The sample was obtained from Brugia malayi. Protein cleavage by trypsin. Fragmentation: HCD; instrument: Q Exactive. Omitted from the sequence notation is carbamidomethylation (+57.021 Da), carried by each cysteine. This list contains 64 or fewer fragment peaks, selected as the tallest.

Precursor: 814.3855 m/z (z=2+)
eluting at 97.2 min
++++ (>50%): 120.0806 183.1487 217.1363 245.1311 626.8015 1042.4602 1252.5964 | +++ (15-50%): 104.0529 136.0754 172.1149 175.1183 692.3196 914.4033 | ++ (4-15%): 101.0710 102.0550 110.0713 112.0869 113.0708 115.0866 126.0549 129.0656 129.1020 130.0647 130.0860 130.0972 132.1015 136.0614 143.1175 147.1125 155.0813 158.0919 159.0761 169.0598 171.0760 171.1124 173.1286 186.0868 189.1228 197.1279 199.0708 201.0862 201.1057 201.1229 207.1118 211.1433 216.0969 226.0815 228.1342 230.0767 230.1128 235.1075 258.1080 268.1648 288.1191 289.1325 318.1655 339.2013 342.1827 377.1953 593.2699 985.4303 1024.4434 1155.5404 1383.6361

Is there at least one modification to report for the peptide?
No, none.

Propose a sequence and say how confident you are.
1. MIMPIGASSFSEAMR: 99%

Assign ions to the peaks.
175.1183 [y(1)]; 377.1953 [y(3)]; 593.2699 [y(5)]; 914.4033 [y(8)]; 985.4303 [y(9)]; 1042.4602 [y(10)]; 1155.5404 [y(11)]; 1252.5964 [y(12)]; 626.8015 [y(12)^2]; 1383.6361 [y(13)]; 692.3196 [y(13)^2]; 245.1311 [b(2)]; 158.0919 [y(1)-NH3]; 289.1325 [y(2)-NH3]; 1024.4434 [y(10)-H2O]; 217.1363 [a(2)]; 101.0710 [int. GA-CO]; 129.0656 [int. GA]; 143.1175 [int. IG-CO]; 159.0761 [int. AS]; 171.1124 [int. IG]; 183.1487 [int. PI-CO]; 201.0862 [int. EA]; 207.1118 [int. SF-CO]; 211.1433 [int. PI]; 216.0969 [int. GAS]; 235.1075 [int. SF]; 268.1648 [int. PIG]; 288.1191 [int. SEA]; 339.2013 [int. PIGA]; 342.1827 [int. IMP]; 102.0550 [E immonium]; 104.0529 [M immonium]; 112.0869 [R-NH3 immonium]; 120.0806 [F immonium]

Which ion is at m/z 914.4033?
The peak at m/z 914.4033 comes from y(8), that is, the last 8 residues (SSFSEAMR), charge 1+.